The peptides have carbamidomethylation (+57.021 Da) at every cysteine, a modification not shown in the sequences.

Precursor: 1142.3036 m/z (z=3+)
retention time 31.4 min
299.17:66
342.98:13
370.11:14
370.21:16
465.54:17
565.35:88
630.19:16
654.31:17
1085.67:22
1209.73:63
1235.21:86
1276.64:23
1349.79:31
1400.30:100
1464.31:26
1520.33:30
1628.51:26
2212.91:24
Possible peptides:
#1 GIQAQETDLGELIIQLINEHPVHIVVPAIHK: 60%
Explained peaks: y5 (565.35), y11 (1209.73), y22++ (1235.21), y26++ (1464.31), b3 (299.17), b4 (370.21)

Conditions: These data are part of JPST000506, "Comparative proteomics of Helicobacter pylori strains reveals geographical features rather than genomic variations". Sample conditions: organism: Helicobacter pylori. The protease here was trypsin.